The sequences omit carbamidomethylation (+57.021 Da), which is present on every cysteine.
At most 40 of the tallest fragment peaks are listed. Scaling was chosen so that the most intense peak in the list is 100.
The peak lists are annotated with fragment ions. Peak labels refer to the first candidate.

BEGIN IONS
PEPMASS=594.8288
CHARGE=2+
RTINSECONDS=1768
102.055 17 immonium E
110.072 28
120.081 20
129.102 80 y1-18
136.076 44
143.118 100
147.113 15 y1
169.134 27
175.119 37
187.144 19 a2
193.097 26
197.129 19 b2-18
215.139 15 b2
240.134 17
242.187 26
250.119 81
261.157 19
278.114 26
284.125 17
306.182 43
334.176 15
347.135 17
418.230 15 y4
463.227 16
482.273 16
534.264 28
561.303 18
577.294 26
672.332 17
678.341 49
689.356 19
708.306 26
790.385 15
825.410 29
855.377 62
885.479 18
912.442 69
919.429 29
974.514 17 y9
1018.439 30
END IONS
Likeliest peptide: LTDTQVLAAEK
Posterior probability: 90%
Elemental formula: C51H89N13O19
Calculated monoisotopic mass: 1187.6398 Da
Mass error: +2.8 ppm
Explained intensity: 16%
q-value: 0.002
Precursor neutral mass: 1187.643 Da
Stretches of unproven order: L1-T2, D3-L7, A8-E10

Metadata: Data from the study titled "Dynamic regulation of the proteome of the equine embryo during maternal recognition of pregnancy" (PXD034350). The sample analysed here came from Equus caballus. Sample details: material: embryo (conceptus). Protein digestion was performed with trypsin. Spectra were recorded on Q Exactive HF using HCD fragmentation.